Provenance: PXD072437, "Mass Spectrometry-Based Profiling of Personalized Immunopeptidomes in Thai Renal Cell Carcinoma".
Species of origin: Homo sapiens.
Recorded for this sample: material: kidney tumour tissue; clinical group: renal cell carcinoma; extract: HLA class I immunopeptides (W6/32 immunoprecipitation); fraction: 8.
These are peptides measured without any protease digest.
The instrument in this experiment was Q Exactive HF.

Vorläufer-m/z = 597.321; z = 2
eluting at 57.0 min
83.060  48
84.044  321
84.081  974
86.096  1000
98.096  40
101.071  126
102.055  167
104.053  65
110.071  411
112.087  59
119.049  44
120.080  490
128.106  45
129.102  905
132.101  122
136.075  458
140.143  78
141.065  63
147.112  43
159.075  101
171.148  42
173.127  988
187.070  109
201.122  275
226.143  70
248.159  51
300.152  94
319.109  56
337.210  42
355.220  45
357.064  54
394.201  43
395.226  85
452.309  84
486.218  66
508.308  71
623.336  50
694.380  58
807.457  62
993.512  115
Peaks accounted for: 84.08: K-NH3 immonium, 86.10: L/I immonium, 120.08: F immonium, 129.10: y1-H2O, 147.11: y1, 159.08: internal-AD-CO, 173.13: a2, 187.07: internal-AD, 201.12: b2, 248.16: y2, 300.15: internal-ADL, 395.23: y3, 508.31: y4, 623.34: y5, 807.46: y7, 993.51: y9
Match: TVADLADLFTK, fairly high, 90%
PTMs: none
Calculated monoisotopic mass: 1192.6340 Da
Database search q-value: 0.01
Protein: E3 ubiquitin-protein ligase SHPRH (SHPRH, Q149N8)
Location: 1667-1677
Taxon: Homo sapiens
Precursor neutral mass: 1192.627 Da
Order not fixed by the main ion series: T1-V2, A3-D4, L5-A6